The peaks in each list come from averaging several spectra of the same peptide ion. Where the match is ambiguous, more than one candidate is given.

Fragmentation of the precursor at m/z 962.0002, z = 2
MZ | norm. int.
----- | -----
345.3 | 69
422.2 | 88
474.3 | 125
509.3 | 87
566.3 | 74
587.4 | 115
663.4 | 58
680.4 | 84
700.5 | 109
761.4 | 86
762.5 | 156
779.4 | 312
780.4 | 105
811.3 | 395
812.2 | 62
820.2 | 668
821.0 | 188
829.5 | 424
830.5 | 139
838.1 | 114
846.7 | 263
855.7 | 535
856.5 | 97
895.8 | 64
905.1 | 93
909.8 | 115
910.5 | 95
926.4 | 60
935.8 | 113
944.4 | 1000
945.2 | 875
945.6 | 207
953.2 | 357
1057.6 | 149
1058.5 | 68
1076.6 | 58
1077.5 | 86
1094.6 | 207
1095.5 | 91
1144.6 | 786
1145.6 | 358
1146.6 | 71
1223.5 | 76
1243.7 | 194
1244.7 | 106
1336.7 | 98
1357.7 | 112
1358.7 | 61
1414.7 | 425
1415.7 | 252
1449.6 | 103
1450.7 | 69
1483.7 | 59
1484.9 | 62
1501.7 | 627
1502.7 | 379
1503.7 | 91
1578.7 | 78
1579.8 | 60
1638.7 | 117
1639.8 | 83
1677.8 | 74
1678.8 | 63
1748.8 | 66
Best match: NVAHSGNVSLDEIIEVAR
Estimated confidence: very strong
Not ruled out: none found
PTMs: none | Calculated monoisotopic mass: 1921.9858 Da | Share of listed intensity explained: 76%
Fragment annotation:
345.3 → y3
422.2 → b4
474.3 → y4
509.3 → b5
566.3 → b6
587.4 → y5
663.4 → b7-NH3
680.4 → b7
700.5 → y6
761.4 → b8-H2O
762.5 → b8-NH3
779.4 → b8
780.4 → b8 iso1
820.2 → y15^2
829.5 → y7
830.5 → y7 iso1
855.7 → y16^2
905.1 → y17^2
926.4 → y8-H2O
944.4 → y8
953.2 → p-H2O^2
1057.6 → y9
1058.5 → y9 iso1
1076.6 → b11-H2O
1077.5 → b11-NH3
1094.6 → b11
1095.5 → b11 iso1
1144.6 → y10
1145.6 → y10 iso1
1223.5 → b12
1243.7 → y11
1244.7 → y11 iso1
1336.7 → b13
1357.7 → y12
1358.7 → y12 iso1
1414.7 → y13
1415.7 → y13 iso1
1449.6 → b14
1450.7 → b14 iso1
1483.7 → y14-H2O
1484.9 → y14-NH3
1501.7 → y14
1502.7 → y14 iso1
1578.7 → b15
1579.8 → b15 iso1
1677.8 → b16
1678.8 → b16 iso1
1748.8 → b17

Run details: The specimen is from Schizosaccharomyces pombe. Fragmentation by CID. Fragment tolerance: 0.5 m/z.